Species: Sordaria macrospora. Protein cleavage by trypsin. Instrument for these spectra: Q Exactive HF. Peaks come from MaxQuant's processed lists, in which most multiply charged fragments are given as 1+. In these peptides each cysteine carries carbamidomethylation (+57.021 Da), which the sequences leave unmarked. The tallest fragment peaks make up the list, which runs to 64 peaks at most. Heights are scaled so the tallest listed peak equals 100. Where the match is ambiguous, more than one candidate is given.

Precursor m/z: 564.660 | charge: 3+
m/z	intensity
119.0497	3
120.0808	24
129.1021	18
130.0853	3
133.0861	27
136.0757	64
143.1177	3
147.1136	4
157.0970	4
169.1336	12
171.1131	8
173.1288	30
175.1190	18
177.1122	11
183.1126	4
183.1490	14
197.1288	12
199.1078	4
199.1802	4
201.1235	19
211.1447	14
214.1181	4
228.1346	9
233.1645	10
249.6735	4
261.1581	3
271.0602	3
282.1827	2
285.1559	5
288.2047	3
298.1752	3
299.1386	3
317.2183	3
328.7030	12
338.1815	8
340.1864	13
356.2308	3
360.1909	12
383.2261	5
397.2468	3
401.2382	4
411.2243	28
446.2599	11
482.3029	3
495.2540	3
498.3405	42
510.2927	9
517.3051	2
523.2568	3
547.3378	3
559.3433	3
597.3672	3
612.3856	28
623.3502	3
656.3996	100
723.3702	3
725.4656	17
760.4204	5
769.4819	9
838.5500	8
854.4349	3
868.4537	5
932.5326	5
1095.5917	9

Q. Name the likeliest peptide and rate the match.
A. {"GVGAVLGNGELLNPILR": "fairly high"}

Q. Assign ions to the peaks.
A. 129.10 a2, 157.10 b2, 175.12 y1, 214.12 b3, 228.13 int VGA, 249.67 y4(2+), 285.16 b4, 288.20 y2, 498.34 y4, 612.39 y5, 725.47 y6, 838.55 y7, 854.43 b10

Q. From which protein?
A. Dolichyl-diphosphooligosaccharide--protein glycosyltransferase subunit WBP1 (SMACR_01348, A0A8S8ZQY6), residues 186 to 202.

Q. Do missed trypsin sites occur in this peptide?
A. None present.